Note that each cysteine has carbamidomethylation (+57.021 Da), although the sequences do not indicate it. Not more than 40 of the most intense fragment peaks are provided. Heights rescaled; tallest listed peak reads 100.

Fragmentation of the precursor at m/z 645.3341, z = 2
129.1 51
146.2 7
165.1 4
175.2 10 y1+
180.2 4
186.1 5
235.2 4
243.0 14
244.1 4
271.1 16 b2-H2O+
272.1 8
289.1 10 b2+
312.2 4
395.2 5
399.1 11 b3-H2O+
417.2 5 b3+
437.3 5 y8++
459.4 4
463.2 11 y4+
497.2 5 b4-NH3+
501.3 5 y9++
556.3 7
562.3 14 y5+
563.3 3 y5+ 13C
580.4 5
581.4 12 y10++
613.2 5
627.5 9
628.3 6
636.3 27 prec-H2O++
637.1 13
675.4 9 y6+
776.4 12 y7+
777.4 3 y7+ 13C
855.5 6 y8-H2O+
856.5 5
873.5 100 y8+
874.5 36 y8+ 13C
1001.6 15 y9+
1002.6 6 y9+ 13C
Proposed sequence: QCKPTIVSNSR, probability 0.99
Mods: only the fixed ones
Molecular formula: C52H92N18O18S
Calculated mass: 1288.6558 Da
Precursor mass error: -1.6 ppm
Bonds covered: 8 of 10
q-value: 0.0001
Protein: RNA polymerase-associated protein RTF1 homolog (RTF1, Q92541)
Protein positions: 598-608
Species: Homo sapiens
Order not fixed by the main ion series: S8-S10

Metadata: Species of origin: Homo sapiens. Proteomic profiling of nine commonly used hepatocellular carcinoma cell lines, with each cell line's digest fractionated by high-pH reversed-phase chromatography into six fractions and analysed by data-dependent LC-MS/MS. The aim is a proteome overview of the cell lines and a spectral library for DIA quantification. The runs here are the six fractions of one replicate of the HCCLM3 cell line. Cleavage enzyme: trypsin. These are HCD spectra acquired on Q Exactive HF. Low-resolution MS/MS; allow 0.5 m/z on fragment masses.